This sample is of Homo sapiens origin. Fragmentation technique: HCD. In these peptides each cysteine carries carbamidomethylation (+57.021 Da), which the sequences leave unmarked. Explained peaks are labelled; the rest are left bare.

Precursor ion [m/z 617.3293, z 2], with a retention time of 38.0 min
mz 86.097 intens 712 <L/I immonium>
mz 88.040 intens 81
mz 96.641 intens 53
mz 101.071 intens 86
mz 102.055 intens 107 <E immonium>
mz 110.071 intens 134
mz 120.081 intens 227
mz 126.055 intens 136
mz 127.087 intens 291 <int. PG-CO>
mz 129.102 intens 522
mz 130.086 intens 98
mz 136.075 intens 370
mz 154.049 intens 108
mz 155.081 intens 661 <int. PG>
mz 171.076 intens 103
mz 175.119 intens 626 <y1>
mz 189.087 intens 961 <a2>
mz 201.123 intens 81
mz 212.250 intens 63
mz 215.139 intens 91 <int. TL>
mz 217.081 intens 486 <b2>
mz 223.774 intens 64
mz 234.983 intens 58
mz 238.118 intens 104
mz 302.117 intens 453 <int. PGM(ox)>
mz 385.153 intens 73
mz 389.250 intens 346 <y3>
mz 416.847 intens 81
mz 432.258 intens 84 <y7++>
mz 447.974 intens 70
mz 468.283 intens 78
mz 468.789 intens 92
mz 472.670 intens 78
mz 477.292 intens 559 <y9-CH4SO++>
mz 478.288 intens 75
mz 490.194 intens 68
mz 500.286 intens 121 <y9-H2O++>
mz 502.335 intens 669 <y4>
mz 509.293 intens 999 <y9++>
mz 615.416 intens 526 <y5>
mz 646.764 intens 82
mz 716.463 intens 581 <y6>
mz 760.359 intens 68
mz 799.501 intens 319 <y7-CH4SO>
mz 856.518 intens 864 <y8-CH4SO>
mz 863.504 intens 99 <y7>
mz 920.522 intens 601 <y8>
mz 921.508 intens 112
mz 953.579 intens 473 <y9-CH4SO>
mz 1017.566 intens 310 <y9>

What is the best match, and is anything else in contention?
SEPGM(ox)TLLTIR [99%]

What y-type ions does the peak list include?
y1, y3, y4, y5, y6, y7, y8 and y9.

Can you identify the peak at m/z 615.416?
The ion y5 gives the peak at m/z 615.416; it corresponds to the last 5 residues (LLTIR), charge 1+.

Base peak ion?
The ion y9++ accounts for m/z 509.293: the last 9 residues (PGMTLLTIR), charge 2+.